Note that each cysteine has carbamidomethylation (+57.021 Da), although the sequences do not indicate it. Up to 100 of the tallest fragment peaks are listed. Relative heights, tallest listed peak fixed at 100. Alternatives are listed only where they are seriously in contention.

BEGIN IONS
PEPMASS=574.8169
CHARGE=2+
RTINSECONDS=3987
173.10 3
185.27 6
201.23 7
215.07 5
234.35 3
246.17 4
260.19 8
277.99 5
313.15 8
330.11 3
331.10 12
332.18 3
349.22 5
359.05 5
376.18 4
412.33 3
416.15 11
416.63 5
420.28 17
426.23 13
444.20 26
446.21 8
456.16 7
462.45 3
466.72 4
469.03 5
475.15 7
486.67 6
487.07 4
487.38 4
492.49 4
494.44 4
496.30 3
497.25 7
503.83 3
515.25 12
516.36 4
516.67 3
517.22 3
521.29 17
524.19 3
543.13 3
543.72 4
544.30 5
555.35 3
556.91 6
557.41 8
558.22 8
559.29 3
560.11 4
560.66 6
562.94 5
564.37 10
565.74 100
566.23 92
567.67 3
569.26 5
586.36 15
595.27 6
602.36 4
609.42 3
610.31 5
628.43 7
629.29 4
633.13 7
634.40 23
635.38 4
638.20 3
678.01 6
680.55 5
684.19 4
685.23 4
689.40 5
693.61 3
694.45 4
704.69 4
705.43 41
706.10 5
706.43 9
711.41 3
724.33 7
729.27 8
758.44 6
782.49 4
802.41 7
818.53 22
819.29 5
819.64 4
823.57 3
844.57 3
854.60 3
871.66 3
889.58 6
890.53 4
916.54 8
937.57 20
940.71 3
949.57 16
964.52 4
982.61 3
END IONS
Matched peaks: 349.22: y3 | 420.28: y4 | 521.29: y5 | 634.40: y6 | 705.43: y7 | 818.53: y8 | 889.58: y9 | 331.10: b4 | 444.20: b5 | 515.25: b6 | 628.43: b7 | 313.15: b4-H2O | 426.23: b5-H2O | 497.25: b6-H2O | 711.41: b8-H2O | 782.49: b9-H2O | 565.74: precursor-H2O++ | 516.36: b6 isotope | 635.38: y6 isotope | 890.53: y9 isotope
Sequences that fit:
1. TGTAIALTAAMK [99%]
Calculated mass: 1147.6271 Da
Precursor error: -6.8 ppm
Matched intensity: 40%
Bonds covered: 7 of 11
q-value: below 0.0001
Organism: Prymnesium parvum
Precursor neutral mass: 1147.619 Da

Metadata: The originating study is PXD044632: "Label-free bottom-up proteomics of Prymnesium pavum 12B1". Sample from Prymnesium parvum. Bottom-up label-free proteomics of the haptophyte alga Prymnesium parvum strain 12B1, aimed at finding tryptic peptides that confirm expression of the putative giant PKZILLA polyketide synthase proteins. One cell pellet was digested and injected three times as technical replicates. Protease for the digest: trypsin. Acquisition details: instrument Orbitrap Fusion, fragmentation CID. Fragments were measured at unit resolution, so match them within 0.5 m/z.